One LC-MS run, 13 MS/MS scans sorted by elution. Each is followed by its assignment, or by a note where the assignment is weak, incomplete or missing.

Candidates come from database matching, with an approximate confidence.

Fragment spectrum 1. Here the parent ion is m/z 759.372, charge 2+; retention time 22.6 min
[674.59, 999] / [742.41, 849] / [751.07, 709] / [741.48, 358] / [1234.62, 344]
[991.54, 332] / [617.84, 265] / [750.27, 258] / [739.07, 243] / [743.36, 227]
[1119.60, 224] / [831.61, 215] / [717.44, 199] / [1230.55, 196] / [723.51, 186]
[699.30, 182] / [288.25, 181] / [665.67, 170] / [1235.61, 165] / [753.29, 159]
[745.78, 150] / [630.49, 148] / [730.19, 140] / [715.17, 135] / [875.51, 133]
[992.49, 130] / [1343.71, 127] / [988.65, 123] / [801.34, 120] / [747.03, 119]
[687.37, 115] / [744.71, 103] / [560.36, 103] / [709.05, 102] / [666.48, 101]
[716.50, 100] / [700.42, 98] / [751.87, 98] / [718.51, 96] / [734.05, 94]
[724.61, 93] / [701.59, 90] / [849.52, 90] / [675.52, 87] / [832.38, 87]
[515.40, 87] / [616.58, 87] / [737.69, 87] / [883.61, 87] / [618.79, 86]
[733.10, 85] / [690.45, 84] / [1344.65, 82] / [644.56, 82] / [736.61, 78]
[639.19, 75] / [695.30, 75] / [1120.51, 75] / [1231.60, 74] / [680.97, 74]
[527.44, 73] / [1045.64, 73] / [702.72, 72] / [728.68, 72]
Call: AVIDQC[Carbamidomethyl]NSDNILR (confidence 99%)
Peaks accounted for: 288.25 = y2, 515.40 = y4, 527.44 = b5, 560.36 = y9²⁺, 617.84 = y10²⁺, 630.49 = y5, 674.59 = y11²⁺, 687.37 = b6, 717.44 = y6, 718.51 = y6+i, 801.34 = b7, 831.61 = y7, 991.54 = y8, 992.49 = y8+i, 1119.60 = y9, 1120.51 = y9+i, 1230.55 = b11, 1231.60 = b11+i, 1234.62 = y10, 1235.61 = y10+i, 1343.71 = b12, 1344.65 = b12+i

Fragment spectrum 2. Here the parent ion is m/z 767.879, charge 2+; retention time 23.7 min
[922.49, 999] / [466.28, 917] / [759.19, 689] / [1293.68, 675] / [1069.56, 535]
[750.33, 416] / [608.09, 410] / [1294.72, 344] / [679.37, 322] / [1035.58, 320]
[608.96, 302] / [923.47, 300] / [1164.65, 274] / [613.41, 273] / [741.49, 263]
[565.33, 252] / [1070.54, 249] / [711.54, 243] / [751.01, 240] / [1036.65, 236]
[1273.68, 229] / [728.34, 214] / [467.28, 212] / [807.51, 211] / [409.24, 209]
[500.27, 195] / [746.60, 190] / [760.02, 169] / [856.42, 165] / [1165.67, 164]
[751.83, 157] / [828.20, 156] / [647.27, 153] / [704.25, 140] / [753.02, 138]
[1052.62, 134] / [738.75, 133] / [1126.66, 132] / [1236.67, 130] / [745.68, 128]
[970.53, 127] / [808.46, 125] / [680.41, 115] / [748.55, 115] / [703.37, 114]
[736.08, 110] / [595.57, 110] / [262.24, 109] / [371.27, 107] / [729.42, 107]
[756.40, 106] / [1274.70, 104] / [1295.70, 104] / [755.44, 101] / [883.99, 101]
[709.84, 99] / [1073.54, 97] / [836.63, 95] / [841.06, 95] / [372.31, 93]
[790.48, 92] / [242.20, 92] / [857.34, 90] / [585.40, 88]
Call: IQEEIDQNVGFSR (confidence 99%)
Peaks accounted for: 242.20 = b2, 262.24 = y2, 371.27 = b3, 409.24 = y3, 466.28 = y4, 467.28 = y4+i, 500.27 = b4, 565.33 = y5, 585.40 = a5, 613.41 = b5, 679.37 = y6, 680.41 = y6+i, 711.54 = y12²⁺, 728.34 = b6, 729.42 = b6+i, 759.19 = parent-H2O²⁺, 790.48 = y7-NH3, 807.51 = y7, 808.46 = y7+i, 856.42 = b7, 857.34 = b7+i, 922.49 = y8, 923.47 = y8+i, 970.53 = b8, 1035.58 = y9, 1036.65 = y9+i, 1052.62 = b9-NH3, 1069.56 = b9, 1070.54 = b9+i, 1126.66 = b10, 1164.65 = y10, 1165.67 = y10+i, 1273.68 = b11, 1274.70 = b11+i, 1293.68 = y11, 1294.72 = y11+i

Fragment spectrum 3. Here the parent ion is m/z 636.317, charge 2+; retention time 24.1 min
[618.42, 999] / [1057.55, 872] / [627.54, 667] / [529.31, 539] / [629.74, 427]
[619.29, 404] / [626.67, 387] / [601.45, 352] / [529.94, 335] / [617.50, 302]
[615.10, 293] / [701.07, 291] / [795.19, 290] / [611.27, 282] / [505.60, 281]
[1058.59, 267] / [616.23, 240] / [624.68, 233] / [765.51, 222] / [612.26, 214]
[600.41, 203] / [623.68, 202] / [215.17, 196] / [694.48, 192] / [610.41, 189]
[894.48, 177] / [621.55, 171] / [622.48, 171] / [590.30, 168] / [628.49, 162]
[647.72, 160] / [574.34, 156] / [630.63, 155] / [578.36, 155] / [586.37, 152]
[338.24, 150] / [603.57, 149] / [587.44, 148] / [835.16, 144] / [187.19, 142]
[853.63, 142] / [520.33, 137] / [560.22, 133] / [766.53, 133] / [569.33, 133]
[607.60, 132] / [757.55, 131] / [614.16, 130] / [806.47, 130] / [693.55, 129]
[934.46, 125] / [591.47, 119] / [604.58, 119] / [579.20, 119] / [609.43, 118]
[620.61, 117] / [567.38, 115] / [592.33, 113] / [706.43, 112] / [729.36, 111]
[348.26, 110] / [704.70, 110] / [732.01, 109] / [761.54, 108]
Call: TIYEADLQYR (confidence 99%)
Peaks accounted for: 187.19 = a2, 215.17 = b2, 338.24 = y2, 529.31 = y8²⁺, 578.36 = b5, 627.54 = parent-H2O²⁺, 693.55 = b6, 694.48 = y5, 765.51 = y6, 766.53 = y6+i, 806.47 = b7, 894.48 = y7, 934.46 = b8, 1057.55 = y8, 1058.59 = y8+i

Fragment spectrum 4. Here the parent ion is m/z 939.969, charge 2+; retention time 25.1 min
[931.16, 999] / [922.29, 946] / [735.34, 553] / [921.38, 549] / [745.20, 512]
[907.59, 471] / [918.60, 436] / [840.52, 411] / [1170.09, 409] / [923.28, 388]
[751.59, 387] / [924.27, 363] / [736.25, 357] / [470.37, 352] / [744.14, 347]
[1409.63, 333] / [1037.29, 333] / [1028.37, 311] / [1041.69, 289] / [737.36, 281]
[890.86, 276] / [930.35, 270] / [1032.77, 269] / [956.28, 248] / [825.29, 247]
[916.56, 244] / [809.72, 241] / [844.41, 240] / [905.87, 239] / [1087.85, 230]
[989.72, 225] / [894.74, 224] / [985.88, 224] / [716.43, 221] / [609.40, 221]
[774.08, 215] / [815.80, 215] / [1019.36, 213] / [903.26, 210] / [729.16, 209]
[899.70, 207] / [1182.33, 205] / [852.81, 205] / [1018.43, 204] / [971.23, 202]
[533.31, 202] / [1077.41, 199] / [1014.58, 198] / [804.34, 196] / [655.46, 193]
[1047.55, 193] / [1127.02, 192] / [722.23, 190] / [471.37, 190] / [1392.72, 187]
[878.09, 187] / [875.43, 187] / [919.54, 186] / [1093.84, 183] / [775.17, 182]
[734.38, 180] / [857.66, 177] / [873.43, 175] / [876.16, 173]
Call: QAQGDTSTM[Oxidation]VQM[Oxidation]VPLLK (confidence 90%)
Peaks accounted for: 470.37 = y4, 716.43 = y6, 840.52 = y15²⁺, 844.41 = y7, 876.16 = y16²⁺, 931.16 = parent-H2O²⁺, 1018.43 = b10-NH3, 1409.63 = b13

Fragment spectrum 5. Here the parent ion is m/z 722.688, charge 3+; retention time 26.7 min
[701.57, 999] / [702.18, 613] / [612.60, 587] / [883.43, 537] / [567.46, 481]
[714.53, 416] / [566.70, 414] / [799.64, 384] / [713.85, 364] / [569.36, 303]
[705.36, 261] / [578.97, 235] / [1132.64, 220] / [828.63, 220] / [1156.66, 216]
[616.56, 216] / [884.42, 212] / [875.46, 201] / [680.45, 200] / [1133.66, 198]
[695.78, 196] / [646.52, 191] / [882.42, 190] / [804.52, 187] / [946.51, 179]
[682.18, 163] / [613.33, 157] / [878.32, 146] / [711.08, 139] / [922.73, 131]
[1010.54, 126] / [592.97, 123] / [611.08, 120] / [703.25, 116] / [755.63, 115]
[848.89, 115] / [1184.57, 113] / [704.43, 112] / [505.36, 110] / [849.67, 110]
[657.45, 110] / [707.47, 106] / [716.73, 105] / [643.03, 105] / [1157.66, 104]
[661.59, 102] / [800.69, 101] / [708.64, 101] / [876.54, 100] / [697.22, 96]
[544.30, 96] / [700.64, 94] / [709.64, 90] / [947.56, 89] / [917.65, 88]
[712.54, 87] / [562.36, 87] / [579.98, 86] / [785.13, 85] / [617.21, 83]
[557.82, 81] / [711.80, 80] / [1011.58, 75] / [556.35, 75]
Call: GAGHM[Oxidation]VPTDKPLAAFTM[Oxidation]FSR (confidence 99%)
Peaks accounted for: 556.35 = y4, 566.70 = y15³⁺, 569.36 = b6, 578.97 = y10²⁺, 611.08 = b12²⁺, 643.03 = y11²⁺, 646.52 = b13²⁺, 657.45 = y5, 682.18 = b14²⁺, 700.64 = y12²⁺, 755.63 = b15²⁺, 799.64 = y14²⁺, 804.52 = y6, 875.46 = y7, 876.54 = y7+i, 882.42 = b9, 922.73 = y16²⁺, 946.51 = y8, 947.56 = y8+i, 1010.54 = b10, 1011.58 = b10+i, 1156.66 = y10, 1157.66 = y10+i

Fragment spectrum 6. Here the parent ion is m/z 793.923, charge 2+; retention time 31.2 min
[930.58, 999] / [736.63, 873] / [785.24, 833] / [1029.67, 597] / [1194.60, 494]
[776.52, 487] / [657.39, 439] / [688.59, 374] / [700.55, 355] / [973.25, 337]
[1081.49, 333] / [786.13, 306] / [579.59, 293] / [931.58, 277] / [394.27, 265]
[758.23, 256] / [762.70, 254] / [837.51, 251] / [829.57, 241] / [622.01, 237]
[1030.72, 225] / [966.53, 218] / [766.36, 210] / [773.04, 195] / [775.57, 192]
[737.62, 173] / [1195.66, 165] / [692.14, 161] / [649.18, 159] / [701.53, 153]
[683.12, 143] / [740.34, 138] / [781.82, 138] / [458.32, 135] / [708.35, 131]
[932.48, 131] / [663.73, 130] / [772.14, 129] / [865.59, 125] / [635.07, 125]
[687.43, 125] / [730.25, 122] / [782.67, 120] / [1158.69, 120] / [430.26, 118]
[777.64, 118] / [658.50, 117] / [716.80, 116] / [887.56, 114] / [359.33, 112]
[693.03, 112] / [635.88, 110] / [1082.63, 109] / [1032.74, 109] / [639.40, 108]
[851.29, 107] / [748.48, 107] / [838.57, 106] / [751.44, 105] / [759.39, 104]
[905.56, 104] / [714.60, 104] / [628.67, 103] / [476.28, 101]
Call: DAQDKVTELEVALR (confidence 99%)
Peaks accounted for: 359.33 = y3, 430.26 = b4, 458.32 = y4, 579.59 = y10²⁺, 639.40 = b6-H2O, 657.39 = b6, 658.50 = b6+i, 700.55 = y6, 701.53 = y6+i, 736.63 = y13²⁺, 740.34 = b7-H2O, 785.24 = parent-H2O²⁺, 829.57 = y7, 887.56 = b8, 930.58 = y8, 931.58 = y8+i, 1029.67 = y9, 1030.72 = y9+i

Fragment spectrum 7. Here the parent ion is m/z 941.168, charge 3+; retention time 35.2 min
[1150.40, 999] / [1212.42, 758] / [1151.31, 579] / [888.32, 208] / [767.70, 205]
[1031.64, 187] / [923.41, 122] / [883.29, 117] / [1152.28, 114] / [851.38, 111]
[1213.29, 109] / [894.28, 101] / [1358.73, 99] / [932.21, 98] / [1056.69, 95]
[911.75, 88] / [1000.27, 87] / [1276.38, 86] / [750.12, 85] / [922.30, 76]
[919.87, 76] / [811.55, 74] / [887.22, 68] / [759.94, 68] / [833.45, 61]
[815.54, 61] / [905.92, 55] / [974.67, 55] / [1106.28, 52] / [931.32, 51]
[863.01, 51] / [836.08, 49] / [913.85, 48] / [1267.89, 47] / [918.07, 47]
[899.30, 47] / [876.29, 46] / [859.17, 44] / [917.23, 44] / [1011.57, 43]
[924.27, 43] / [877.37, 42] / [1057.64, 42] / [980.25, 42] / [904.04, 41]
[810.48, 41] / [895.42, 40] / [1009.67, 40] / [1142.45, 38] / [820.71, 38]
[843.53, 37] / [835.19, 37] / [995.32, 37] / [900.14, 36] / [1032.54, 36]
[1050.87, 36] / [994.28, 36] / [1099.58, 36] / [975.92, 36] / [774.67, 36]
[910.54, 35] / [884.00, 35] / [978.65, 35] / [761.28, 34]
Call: AAQQPDVLTTGAGIPIGDKLNIM[Oxidation]TAGPR (confidence 90%)
Peaks accounted for: 750.12 = y14²⁺, 761.28 = y7, 767.70 = b16²⁺, 851.38 = y25³⁺, 1000.27 = y20²⁺, 1056.69 = y21²⁺, 1212.42 = y24²⁺, 1276.38 = y25²⁺

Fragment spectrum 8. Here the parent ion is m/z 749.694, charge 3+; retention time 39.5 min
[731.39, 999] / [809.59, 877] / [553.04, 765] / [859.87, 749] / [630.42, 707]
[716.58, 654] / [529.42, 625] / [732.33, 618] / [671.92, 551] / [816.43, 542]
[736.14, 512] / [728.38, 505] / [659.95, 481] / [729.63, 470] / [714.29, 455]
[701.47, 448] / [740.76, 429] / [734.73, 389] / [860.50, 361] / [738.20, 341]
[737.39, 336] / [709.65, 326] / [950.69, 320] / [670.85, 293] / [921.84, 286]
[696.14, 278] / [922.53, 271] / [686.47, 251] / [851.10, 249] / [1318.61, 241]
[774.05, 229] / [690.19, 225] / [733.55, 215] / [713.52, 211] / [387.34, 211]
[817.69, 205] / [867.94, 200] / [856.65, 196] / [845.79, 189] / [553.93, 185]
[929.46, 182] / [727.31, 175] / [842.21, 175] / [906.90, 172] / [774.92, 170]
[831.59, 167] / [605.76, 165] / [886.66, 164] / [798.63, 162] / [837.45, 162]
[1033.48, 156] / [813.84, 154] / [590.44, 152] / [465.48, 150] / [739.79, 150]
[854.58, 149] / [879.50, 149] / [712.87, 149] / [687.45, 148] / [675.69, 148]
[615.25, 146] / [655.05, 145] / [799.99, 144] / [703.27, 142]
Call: TDLGPSYNGWQVLDATPQER (confidence 90%)
Peaks accounted for: 387.34 = b4, 465.48 = y8²⁺, 529.42 = y4, 630.42 = y5, 659.95 = b12²⁺, 671.92 = y11²⁺, 701.47 = y6, 716.58 = b13²⁺, 774.05 = b14²⁺, 809.59 = b15²⁺, 816.43 = y7, 851.10 = b16-H2O²⁺, 859.87 = b16²⁺, 929.46 = y8, 1318.61 = b12

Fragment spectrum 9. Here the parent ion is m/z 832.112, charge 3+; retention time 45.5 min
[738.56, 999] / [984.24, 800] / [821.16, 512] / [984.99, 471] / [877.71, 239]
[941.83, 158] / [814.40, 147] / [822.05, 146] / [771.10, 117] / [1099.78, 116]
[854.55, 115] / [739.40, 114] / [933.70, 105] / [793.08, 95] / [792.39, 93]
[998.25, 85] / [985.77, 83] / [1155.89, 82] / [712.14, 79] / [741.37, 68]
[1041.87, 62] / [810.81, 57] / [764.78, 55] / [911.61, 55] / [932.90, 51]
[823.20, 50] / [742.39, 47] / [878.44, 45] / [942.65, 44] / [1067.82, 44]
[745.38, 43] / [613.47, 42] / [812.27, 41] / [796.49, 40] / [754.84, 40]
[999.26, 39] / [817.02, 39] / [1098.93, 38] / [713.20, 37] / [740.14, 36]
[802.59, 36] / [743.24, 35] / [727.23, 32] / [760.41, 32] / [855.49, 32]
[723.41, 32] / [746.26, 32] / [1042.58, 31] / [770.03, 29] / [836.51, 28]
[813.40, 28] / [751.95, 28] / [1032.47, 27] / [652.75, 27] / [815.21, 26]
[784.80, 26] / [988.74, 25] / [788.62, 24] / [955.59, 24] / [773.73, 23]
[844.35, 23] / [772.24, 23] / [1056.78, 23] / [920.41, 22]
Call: ALLDSLQLGPDALTVHLM[Oxidation]NEVTK (confidence 90%)
Peaks accounted for: 613.47 = b6, 741.37 = b7, 771.10 = y21³⁺, 792.39 = y14²⁺, 821.16 = y15²⁺, 854.55 = b8, 855.49 = b8+i, 877.71 = y16²⁺, 911.61 = b9, 941.83 = y17²⁺, 998.25 = y18²⁺, 1155.89 = y21²⁺

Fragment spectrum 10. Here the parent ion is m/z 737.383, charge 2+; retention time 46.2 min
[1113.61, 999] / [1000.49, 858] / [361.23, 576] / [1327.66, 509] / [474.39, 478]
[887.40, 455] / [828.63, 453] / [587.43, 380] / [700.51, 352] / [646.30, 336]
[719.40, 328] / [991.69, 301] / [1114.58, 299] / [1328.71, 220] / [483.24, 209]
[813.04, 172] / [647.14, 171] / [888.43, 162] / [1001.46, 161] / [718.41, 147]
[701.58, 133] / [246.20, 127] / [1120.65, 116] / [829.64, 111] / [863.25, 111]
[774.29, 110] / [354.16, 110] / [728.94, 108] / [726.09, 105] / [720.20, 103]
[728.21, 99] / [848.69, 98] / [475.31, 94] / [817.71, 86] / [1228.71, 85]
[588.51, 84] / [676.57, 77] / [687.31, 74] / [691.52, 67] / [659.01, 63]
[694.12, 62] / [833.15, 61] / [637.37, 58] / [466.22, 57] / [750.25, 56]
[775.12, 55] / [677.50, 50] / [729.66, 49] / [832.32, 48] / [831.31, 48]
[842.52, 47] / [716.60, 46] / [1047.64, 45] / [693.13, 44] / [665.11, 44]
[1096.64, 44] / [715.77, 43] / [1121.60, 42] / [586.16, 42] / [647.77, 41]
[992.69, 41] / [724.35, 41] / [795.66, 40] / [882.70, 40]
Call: [Gln->pyro-Glu]-QNQEYQLLLDVK (confidence 99%)
Peaks accounted for: 246.20 = y2, 354.16 = b3, 361.23 = y3, 466.22 = b4-NH3, 474.39 = y4, 475.31 = y4+i, 483.24 = b4, 587.43 = y5, 588.51 = y5+i, 646.30 = b5, 647.14 = b5+i, 700.51 = y6, 701.58 = y6+i, 728.21 = parent-H2O²⁺, 774.29 = b6, 775.12 = b6+i, 828.63 = y7, 829.64 = y7+i, 887.40 = b7, 888.43 = b7+i, 991.69 = y8, 992.69 = y8+i, 1000.49 = b8, 1001.46 = b8+i, 1096.64 = b9-NH3, 1113.61 = b9, 1114.58 = b9+i, 1120.65 = y9, 1121.60 = y9+i, 1228.71 = b10, 1327.66 = b11, 1328.71 = b11+i

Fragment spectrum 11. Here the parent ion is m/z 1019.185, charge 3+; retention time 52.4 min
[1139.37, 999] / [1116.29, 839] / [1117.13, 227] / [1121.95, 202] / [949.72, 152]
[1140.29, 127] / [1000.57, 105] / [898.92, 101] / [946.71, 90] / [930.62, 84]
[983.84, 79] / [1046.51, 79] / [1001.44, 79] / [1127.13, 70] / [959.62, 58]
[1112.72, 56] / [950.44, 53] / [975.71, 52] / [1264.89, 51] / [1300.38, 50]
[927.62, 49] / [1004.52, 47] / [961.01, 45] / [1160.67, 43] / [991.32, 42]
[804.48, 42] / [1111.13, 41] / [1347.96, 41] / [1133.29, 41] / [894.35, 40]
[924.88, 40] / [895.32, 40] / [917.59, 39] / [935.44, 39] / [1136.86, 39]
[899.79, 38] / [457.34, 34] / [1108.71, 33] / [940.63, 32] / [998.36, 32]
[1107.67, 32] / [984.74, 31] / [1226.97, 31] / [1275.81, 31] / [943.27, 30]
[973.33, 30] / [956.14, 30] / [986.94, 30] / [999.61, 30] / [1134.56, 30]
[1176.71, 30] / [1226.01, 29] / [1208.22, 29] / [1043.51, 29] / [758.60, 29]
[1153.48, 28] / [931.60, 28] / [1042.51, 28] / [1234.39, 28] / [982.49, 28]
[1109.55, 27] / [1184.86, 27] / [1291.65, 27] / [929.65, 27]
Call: NEPLASYLGYTVNSATVSGDVLYIAGQPR (confidence 60%)
Peaks accounted for: 457.34 = y4, 804.48 = y7, 917.59 = y8, 1275.81 = y12

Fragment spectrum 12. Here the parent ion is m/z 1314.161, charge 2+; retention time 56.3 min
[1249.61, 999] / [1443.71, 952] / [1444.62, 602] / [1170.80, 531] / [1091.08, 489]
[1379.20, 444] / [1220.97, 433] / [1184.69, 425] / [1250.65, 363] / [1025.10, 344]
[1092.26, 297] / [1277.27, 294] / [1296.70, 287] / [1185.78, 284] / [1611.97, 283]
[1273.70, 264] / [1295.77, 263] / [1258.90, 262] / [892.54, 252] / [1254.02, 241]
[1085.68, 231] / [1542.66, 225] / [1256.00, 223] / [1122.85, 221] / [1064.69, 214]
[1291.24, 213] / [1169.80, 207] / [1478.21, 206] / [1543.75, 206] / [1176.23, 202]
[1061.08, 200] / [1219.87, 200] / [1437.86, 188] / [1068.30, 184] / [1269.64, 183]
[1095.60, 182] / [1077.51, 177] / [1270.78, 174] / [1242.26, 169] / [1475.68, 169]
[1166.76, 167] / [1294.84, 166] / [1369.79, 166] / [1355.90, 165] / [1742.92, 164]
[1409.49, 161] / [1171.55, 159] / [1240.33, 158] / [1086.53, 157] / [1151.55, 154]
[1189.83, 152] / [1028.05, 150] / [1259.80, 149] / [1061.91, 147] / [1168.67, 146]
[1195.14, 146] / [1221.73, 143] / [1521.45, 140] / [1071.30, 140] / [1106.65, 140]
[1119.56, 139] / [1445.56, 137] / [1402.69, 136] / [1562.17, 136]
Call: EALAQC[Carbamidomethyl]VLAEVPQQVVGYFNTYK (confidence 90%)
Peaks accounted for: 892.54 = y7, 1085.68 = b10, 1086.53 = b10+i, 1166.76 = b11-H2O, 1184.69 = b11, 1185.78 = b11+i, 1249.61 = y22²⁺, 1443.71 = y12, 1444.62 = y12+i, 1742.92 = y15

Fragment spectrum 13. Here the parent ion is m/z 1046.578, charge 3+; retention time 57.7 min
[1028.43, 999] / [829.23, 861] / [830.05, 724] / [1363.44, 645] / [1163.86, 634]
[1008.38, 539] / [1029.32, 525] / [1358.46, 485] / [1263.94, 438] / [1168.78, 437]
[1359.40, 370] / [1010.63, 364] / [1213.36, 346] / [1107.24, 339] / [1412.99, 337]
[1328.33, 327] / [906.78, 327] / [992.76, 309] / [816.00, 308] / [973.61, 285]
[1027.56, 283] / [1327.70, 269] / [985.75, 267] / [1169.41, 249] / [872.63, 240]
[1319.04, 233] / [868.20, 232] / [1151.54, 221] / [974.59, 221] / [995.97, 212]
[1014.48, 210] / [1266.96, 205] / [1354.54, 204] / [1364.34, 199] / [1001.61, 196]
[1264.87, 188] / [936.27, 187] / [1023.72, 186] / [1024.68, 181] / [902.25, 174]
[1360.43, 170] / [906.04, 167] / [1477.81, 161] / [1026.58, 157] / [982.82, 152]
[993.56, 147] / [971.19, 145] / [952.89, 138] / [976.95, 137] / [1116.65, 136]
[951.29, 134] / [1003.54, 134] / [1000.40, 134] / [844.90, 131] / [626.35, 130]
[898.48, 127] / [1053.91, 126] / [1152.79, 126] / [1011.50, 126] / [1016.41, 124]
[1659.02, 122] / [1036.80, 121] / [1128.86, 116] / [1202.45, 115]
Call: ALEVAQTVIDILQLPISKEELVEETQTK (confidence 90%)
Peaks accounted for: 816.00 = y14²⁺, 872.63 = y15²⁺, 992.76 = y17²⁺, 1107.24 = y19²⁺, 1163.86 = y20²⁺, 1202.45 = b22²⁺, 1213.36 = y21²⁺, 1263.94 = y22²⁺, 1266.96 = b23²⁺ or b12, 1327.70 = y23²⁺, 1363.44 = y24²⁺, 1412.99 = y25²⁺

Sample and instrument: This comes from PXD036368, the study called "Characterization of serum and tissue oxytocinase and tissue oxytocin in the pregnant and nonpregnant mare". The specimen is from Equus caballus. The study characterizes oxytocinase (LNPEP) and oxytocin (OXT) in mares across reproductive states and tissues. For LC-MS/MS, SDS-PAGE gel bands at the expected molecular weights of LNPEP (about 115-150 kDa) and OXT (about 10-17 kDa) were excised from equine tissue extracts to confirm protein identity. Proteins were cut into peptides with trypsin. The peptides were measured on Orbitrap Fusion. Low-resolution MS/MS; allow 0.5 m/z on fragment masses.